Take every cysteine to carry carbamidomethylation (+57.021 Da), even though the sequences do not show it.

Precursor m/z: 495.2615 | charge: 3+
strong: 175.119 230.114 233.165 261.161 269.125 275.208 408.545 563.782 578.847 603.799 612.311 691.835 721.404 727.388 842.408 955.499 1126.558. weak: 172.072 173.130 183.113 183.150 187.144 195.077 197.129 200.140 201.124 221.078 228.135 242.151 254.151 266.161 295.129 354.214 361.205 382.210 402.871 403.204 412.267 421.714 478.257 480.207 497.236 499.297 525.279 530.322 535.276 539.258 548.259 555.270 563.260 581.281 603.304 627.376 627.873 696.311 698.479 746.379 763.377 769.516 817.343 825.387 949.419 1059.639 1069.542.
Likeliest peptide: IFPGNLDNNSHKK
ID confidence: 99%
Modifications: none | Molecular formula: C65H102N20O20 | Calculated monoisotopic mass: 1482.7579 Da | Precursor error: +3.2 ppm | Cleavages seen: 9 of 12 | Order not shown by the fragments: I1-F2
Fragment ions:
172.072,int. GN
200.140,int. NL-CO
228.135,int. NL
233.165,a2
261.161,b2
266.161,int. HK
269.125,int. PGN
275.208,y2
382.210,int. PGNL
408.545,y11^3
412.267,y3
421.714,y7^2
478.257,y8^2
497.236,int. PGNLD
499.297,y4
535.276,y9^2
555.270,y10-NH3^2
563.782,y10^2
603.304,y11-H2O^2
603.799,y11-NH3^2
612.311,y11^2
727.388,y6
825.387,y7-NH3
842.408,y7
955.499,y8
1069.542,y9
1126.558,y10

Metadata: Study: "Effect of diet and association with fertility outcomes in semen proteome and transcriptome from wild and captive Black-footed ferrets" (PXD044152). Origin (species): Mustela nigripes. Proteolysis: trypsin.